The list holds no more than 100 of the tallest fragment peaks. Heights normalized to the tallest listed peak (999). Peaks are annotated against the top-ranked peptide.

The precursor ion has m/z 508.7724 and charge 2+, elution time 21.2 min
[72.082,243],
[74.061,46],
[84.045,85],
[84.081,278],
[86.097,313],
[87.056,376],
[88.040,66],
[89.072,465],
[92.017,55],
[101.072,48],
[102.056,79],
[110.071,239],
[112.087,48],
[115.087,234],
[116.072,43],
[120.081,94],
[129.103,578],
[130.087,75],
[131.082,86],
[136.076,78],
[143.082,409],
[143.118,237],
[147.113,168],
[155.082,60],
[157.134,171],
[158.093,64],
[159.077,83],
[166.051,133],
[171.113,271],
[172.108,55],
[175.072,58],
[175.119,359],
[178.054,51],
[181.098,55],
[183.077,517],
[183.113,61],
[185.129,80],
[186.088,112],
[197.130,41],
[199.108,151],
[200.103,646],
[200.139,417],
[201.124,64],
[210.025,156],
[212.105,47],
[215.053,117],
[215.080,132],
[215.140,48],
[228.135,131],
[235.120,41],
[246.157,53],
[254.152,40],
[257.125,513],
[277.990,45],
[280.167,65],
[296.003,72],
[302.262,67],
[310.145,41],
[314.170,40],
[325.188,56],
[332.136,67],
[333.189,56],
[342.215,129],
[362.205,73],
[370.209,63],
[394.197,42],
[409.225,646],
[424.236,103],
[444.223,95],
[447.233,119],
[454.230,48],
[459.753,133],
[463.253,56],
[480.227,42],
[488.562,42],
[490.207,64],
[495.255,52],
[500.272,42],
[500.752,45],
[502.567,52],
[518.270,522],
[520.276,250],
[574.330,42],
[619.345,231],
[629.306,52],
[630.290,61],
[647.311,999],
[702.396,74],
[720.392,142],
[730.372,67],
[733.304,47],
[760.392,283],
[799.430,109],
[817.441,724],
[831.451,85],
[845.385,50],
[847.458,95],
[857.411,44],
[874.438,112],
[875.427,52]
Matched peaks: 147.113 (y1 +K), 362.205 (y4 +GTG), 463.253 (y5 +T), 520.276 (y6 +G), 619.345 (y7 +V), 720.392 (y8 +T), 817.441 (y9 +P), 409.225 (y9++), 200.103 (b2 +AQ), 129.103 (y1-H2O), 130.087 (y1-NH3), 799.430 (y9-H2O), 183.077 (b2-NH3), 172.108 (a2), 72.082 (imm. V), 74.061 (imm. T), 84.045 (imm. Q-NH3), 84.081 (imm. K-NH3), 101.072 (imm. Q)
Leading candidate: AQPTVGTGTGK - near certain, 99%
Formula: C42H73N13O16; Theoretical neutral mass: 1015.5298 Da; Mass error: +0.4 ppm; Observed mass: 1015.530 Da; Termini: one end was not made by the enzyme

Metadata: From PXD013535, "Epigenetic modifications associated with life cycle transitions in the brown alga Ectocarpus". The sample comes from Ectocarpus siliculosus. The sample was digested using trypsin. For these measurements the instrument was Q Exactive HF-X and fragmentation was done by HCD.